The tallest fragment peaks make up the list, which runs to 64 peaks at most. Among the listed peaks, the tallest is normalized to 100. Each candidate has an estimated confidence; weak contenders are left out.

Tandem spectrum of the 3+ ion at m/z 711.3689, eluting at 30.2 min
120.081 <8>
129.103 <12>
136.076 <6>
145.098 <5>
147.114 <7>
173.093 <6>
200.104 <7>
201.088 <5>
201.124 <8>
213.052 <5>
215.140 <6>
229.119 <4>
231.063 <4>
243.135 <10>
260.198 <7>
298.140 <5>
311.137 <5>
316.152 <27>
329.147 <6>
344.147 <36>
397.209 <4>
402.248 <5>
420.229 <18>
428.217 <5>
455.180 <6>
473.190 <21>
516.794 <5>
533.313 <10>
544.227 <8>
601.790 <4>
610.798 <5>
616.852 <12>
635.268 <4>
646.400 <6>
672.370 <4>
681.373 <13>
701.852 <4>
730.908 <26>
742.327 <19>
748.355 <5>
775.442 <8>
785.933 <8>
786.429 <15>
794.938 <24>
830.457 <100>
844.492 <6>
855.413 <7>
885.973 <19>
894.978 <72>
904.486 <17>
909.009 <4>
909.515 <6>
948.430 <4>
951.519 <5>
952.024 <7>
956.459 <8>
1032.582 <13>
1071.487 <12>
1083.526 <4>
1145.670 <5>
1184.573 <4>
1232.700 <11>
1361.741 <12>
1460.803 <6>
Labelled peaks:
- y1 +K, 147.114
- y2 +L, 260.198
- y3 +C[Carbamidomethyl], 420.229
- y4 +I, 533.313
- y5 +L, 646.400
- y6 +E, 775.442
- y7 +E, 904.486
- y8 +K, 1032.582
- y8(2+), 516.794
- y9 +L, 1145.670
- y10 +S, 1232.700
- y10(2+), 616.852
- y11 +E, 1361.741
- y11(2+), 681.373
- y12 +V, 1460.803
- y12(2+), 730.908
- y13(2+) +Q, 794.938
- y14(2+) +A, 830.457
- y15(2+) +E, 894.978
- y16(2+) +L, 951.519
- b2 +[Formyl]-SD, 231.063
- b3 +L, 344.147
- b4 +E, 473.190
- b5 +A, 544.227
- y1-H2O, 129.103
- y11-H2O(2+), 672.370
- y13-H2O(2+), 785.933
- y13-NH3(2+), 786.429
- y15-H2O(2+), 885.973
- b2-H2O, 213.052
- b4-H2O, 455.180
- a3, 316.152
- internal-EA-CO, 173.093
- internal-AQ, 200.104
- internal-EA, 201.088
- internal-SL, 201.124
- internal-LE-CO, 215.140
- internal-DL, 229.119
- internal-LE, 243.135
- internal-EAQ-H2O, 311.137
- internal-EAQ, 329.147
- internal-EAQV, 428.217
- y16(2+) iso1, 952.024
Putative IDs:
#1 [Formyl]-SDLEAQVESLKEELIC[Carbamidomethyl]LK - about even, 40%
#2 [Formyl]-SDLEAQVESLKEELLC[Carbamidomethyl]LK - about even, 40%
Precursor neutral mass: 2131.085 Da

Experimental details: enzyme=trypsin. Fragment spectra were generated by HCD and measured on Orbitrap Fusion Lumos.